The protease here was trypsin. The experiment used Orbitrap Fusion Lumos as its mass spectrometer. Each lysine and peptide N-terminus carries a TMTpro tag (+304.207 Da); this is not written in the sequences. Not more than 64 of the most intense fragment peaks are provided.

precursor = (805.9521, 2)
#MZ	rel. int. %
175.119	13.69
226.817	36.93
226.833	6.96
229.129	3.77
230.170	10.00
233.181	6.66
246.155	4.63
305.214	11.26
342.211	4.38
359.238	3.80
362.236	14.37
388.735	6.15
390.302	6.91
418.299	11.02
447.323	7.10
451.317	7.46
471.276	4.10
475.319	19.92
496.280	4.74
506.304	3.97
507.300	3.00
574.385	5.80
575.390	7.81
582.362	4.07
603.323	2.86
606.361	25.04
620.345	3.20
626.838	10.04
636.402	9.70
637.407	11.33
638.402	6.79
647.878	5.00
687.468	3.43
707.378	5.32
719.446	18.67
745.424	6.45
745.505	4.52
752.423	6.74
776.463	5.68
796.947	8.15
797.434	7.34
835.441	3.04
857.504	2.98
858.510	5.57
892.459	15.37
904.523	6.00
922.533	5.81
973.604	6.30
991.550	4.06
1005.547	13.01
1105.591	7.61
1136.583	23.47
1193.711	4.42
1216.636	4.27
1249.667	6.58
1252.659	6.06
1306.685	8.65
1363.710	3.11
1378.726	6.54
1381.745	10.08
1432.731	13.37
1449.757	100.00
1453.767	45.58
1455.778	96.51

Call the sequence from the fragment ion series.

The precursor has m/z 805.9521 and charge 2+, which gives a neutral mass of 1609.890 Da.

Reading the y ions from the C-terminus, with water plus a proton (19.018) as the start:
y1 175.119: +156.101 = R
y2 246.155: +71.036 = A
y3 359.238: +113.083 = L/I
y4 506.304: +147.066 = F
y5 620.345: +114.041 = N
y6 707.378: +87.033 = S
y7 835.441: +128.063 = Q
y8 892.459: +57.018 = G
y9 1005.547: +113.088 = L/I
y10 1136.583: +131.036 = M
y11 1249.667: +113.084 = L/I
Interval from the last y ion to the full peptide (MH+): 361.23 = G with the terminal +304.21

b series | from N-terminus | start H+ (1.007):
b1 362.236: +361.229 = G with the terminal +304.21
b2 475.319: +113.083 = L/I
b3 606.361: +131.042 = M
b4 719.446: +113.085 = L/I
b5 776.463: +57.017 = G
b6 904.523: +128.060 = Q
b7 991.550: +87.027 = S
b8 1105.591: +114.041 = N
b9 1252.659: +147.068 = F
From the end of the b ladder to the whole peptide (MH+, less water): 340.23 = a stretch that the mass alone does not identify

The sequence assigned to this spectrum is GIMLGQSNFLAR, and its computed mass is 1609.893 Da. Note that the steps do not separate L from I.

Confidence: 99%
What each peak is: {"606.361": "b3", "1136.583": "y10", "475.319": "b2", "719.446": "b4", "892.459": "y8", "362.236": "b1", "175.119": "y1", "1005.547": "y9", "305.214": "cleaved tag", "796.947": "parent-H2O(2+)", "1105.591": "b8", "797.434": "parent-NH3(2+)", "447.323": "a2", "1249.667": "y11", "1252.659": "b9", "904.523": "b6", "776.463": "b5", "707.378": "y6", "246.155": "y2", "342.211": "y3-NH3", "991.550": "b7", "506.304": "y4", "359.238": "y3", "229.129": "y2-NH3", "620.345": "y5", "835.441": "y7", "603.323": "y5-NH3"}